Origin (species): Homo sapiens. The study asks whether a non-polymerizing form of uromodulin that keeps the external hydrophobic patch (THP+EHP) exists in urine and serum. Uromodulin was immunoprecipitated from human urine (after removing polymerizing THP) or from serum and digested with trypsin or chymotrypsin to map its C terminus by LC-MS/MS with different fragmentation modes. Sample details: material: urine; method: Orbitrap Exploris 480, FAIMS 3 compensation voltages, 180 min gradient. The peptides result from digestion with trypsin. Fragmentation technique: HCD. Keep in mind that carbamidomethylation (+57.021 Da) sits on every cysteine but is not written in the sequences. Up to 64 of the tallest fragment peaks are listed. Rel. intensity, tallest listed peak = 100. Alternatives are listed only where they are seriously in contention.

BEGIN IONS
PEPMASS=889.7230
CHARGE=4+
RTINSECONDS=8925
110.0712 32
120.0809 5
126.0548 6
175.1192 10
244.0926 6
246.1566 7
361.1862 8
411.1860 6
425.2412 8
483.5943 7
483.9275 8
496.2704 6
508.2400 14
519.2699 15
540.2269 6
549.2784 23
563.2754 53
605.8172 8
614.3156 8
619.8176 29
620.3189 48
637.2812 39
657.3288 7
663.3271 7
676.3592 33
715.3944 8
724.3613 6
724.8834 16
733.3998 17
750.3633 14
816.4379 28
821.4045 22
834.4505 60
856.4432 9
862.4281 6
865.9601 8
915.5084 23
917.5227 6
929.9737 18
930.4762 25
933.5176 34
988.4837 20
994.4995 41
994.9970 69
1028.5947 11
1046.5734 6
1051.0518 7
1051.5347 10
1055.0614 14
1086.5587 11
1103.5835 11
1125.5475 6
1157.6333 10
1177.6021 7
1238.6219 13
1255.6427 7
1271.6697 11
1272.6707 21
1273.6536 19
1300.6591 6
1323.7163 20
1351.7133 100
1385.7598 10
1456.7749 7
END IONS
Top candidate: SGNTFRPEVHLLPPPSEELALNE(-18.01)LVTLTCLAR - more likely than not, 80% / SGNTFRPEVHLLPPPSEELALNELVT(-18.01)LTCLAR - less likely, 5% / another sequence or form - less likely, 15%
Measured neutral mass: 3554.863 Da
Explained peaks for the leading candidate: imm H 110.0712; imm F 120.0809; y1 175.1192; y2 246.1566; internal PPSE 411.1860; internal E(-18.01)LVT 425.2412; b13³⁺ 483.5943; b13³⁺+i 483.9275; internal PPPSE 508.2400; y4 519.2699; internal PPSEE 540.2269; b10²⁺ 563.2754; b11²⁺ 619.8176; y5 620.3189; internal PPPSEE 637.2812; b6 663.3271; b12²⁺ 676.3592; y6-H2O 715.3944; b13²⁺ 724.8834; y6 733.3998; y7-H2O 816.4379; y7 834.4505; b16-H2O²⁺ 856.4432; y8-H2O 915.5084; b17²⁺ 929.9737; b17²⁺+i 930.4762; y8 933.5176; b9 988.4837; b18²⁺ 994.4995; b18²⁺+i 994.9970; y9-H2O 1028.5947; b19²⁺ 1051.0518; b20²⁺ 1086.5587; b10 1125.5475; y10 1157.6333; b11 1238.6219; b23²⁺ 1255.6427; y11 1271.6697; a12 1323.7163; b12 1351.7133